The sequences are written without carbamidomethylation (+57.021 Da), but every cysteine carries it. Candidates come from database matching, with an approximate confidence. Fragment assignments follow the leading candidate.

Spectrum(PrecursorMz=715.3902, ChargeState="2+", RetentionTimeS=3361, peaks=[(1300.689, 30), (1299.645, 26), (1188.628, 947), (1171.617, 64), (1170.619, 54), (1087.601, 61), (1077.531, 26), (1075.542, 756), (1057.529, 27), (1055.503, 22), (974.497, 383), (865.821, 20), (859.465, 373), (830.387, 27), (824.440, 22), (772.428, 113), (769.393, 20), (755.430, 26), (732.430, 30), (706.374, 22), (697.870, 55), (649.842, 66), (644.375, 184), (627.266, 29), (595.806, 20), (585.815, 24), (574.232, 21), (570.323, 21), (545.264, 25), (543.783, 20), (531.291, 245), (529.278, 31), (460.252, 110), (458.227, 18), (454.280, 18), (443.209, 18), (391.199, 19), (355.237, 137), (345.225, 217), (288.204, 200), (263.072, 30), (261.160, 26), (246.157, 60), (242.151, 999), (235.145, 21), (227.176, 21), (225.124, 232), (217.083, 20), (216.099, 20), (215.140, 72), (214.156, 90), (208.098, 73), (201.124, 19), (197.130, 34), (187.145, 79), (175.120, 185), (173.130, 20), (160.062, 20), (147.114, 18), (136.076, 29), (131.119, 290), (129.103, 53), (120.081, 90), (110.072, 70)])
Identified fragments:
y1: 175.12
y2: 246.16
y3: 345.23
y4: 460.25
y5: 531.29
y6: 644.38
y7: 772.43
y8: 859.47
y9: 974.50
y10: 1075.54
y11: 1188.63
b2: 242.15
b3: 355.24
y10-18: 1057.53
y11-18: 1170.62
y11-18^2: 585.82
y12-18^2: 649.84
b2-17: 225.12
a2: 214.16
int. LT-28: 187.15
int. LT-18: 197.13
int. LT: 215.14
int. SQ: 216.10
int. TD: 217.08
int. QLTD: 458.23
y11-18 iso1: 1171.62
Best candidate: LQLTDSQIADVAR (0.99)
Modified residues: none
Molecular formula: C60H104N18O22
Calculated monoisotopic mass: 1428.7573 Da
Precursor mass error: +6.0 ppm
Backbone bonds with an ion: 11 of 12
Protein match: U5 small nuclear ribonucleoprotein 200 kDa helicase (SNRNP200, O75643)
Observed mass: 1428.766 Da

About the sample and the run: The sample is from Homo sapiens. Dissociation method: HCD.